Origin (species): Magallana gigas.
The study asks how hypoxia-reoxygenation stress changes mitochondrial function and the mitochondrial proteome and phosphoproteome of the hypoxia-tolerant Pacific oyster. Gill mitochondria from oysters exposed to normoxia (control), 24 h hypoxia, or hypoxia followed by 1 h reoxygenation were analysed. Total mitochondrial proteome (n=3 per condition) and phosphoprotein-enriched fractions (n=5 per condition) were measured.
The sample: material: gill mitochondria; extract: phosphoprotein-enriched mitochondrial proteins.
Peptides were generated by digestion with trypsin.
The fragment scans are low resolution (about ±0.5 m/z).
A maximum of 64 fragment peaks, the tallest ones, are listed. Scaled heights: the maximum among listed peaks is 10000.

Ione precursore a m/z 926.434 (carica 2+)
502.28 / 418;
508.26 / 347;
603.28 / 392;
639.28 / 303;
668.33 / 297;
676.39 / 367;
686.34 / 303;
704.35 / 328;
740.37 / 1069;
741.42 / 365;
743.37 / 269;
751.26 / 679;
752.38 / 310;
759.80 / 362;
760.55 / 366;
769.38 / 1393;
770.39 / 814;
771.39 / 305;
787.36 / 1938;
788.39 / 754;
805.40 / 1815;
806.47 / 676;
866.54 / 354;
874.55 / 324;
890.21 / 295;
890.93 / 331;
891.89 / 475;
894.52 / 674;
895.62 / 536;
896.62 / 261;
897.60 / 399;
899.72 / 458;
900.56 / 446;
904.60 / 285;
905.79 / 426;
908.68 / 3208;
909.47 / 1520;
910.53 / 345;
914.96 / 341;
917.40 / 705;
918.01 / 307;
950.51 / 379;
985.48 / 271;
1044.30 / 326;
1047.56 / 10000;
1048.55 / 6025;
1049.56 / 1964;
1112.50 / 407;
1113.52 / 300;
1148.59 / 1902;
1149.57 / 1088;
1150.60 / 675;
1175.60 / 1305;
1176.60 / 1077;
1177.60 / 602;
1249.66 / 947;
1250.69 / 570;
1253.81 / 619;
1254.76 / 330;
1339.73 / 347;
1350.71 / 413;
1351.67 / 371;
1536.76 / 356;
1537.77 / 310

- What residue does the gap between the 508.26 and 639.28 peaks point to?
  The residue mass of methionine (M) is 131.04, which matches the gap of 131.02.

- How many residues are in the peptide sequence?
  16 residues.

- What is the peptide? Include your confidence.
  WEADTTTPPITMMTTR
Certainty: 0.99

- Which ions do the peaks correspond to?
    502.28 b4+
  508.26 y4+
  603.28 b5+
  639.28 y5+
  686.34 b6-H2O+
  704.35 b6+
  740.37 y6+
  741.42 y6+ isotope
  787.36 b7-H2O+
  788.39 b7-H2O+ isotope
  805.40 b7+
  806.47 b7+ isotope
  950.51 y8+
  1047.56 y9+
  1048.55 y9+ isotope
  1112.50 b10+
  1113.52 b10+ isotope
  1148.59 y10+
  1149.57 y10+ isotope
  1249.66 y11+
  1250.69 y11+ isotope
  1350.71 y12+
  1351.67 y12+ isotope
  1536.76 y14+
  1537.77 y14+ isotope

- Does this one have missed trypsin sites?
  Missed sites: 0.